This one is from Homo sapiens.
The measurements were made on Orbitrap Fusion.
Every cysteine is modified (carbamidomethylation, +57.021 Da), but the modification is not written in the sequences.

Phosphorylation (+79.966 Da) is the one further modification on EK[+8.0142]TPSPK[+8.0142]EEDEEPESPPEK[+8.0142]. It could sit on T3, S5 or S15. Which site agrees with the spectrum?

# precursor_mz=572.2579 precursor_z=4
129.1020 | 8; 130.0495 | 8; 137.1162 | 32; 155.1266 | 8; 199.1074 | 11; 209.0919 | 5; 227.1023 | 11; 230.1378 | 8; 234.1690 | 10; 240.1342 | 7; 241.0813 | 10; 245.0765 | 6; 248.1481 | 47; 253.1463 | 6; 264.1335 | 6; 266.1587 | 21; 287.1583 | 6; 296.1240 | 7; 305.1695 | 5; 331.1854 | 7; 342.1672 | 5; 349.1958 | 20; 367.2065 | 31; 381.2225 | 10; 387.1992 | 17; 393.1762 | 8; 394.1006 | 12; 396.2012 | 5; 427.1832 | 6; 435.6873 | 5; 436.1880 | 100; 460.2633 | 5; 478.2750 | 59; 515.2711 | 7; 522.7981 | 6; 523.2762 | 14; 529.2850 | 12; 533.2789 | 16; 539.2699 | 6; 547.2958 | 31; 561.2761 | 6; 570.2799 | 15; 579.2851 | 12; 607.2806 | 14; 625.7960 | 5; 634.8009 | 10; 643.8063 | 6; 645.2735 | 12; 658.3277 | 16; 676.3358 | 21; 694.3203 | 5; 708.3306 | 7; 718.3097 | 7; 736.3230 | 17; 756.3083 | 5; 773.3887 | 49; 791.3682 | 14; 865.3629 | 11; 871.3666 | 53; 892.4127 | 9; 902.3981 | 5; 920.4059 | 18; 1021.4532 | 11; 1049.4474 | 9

Modification at S15 explains y7 2+ at 436.1880, y5 at 645.2735 and y7 at 871.3666; modification at S5 does not. When tested against b3 at 367.2065, y7 2+ at 436.1880 and y7 at 871.3666, the placement at S15 holds and the placement at T3 does not. It sits on S15: EK[+8.0142]TPSPK[+8.0142]EEDEEPES[+79.9663]PPEK[+8.0142].

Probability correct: 0.99
Assignments:
y1-H2O: 137.12
y1: 155.13
internal-TP: 199.11
internal-EP-H2O: 209.09
internal-EP: 227.10
internal-PK[+8.0142]: 234.17
internal-ED: 245.08
b2-H2O: 248.15
b2: 266.16
b8 3+: 305.17
b3-H2O: 349.20
b3: 367.21
y3: 381.22
y7-H3PO4 2+: 387.20
internal-PES[+79.9663]: 394.10
y7-H2O 2+: 427.18
y7 2+: 436.19
y4-H2O: 460.26
y4: 478.28
b5-H2O: 533.28
y5-H3PO4: 547.30
b10-H2O 2+: 570.28
b10 2+: 579.29
internal-PK[+8.0142]EED: 607.28
b11-H2O 2+: 634.80
b11 2+: 643.81
y5: 645.27
y6-H3PO4: 676.34
b12 2+: 708.33
internal-PK[+8.0142]EEDE: 736.32
y6-H2O: 756.31
y7-H3PO4: 773.39
y7: 871.37